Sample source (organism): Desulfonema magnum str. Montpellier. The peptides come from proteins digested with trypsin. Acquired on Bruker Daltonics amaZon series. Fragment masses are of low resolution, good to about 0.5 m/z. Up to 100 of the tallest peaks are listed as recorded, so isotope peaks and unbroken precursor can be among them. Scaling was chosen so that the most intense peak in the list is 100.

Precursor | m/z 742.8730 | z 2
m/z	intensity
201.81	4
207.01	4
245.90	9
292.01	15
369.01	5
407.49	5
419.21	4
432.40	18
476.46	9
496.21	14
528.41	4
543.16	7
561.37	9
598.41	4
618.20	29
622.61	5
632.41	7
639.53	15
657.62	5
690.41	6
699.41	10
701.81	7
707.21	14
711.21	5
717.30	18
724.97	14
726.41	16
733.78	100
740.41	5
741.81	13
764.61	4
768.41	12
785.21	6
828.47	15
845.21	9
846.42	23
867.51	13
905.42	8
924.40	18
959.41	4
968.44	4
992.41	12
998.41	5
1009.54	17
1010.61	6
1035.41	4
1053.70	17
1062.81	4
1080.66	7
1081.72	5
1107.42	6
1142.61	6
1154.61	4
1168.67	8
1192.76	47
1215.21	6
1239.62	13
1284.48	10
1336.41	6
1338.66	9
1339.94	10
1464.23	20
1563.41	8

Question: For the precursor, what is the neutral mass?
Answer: 1483.731 Da = 2 × (m/z − 1.00728).

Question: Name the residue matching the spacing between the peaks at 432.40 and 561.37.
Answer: Subtraction gives 128.97, which matches the residue mass of glutamate (E) (129.04).

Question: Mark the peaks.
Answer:
- 733.78: p-H2O++
- 618.20: y6
- 846.42: y8
- 717.30: y7
- 432.40: y4
- 924.40: b8
- 1053.70: b9
- 1009.54: y9
- 828.47: y8-H2O
- 639.53: b5
- 292.01: b2
- 496.21: y9-H2O++
- 1239.62: b11
- 867.51: b7
- 992.41: y9-NH3
- 768.41: b6
- 699.41: y7-H2O
- 561.37: y5
- 476.46: b4
- 1338.66: b12
- 1168.67: b10
- 543.16: y5-H2O
- 1080.66: y10
- 1010.61: y9 isotope
- 1081.72: y10 isotope
- 740.41: a6
- 1035.41: b9-H2O

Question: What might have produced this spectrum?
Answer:
1) KYIAYEVGEDAVK | almost certain, 99%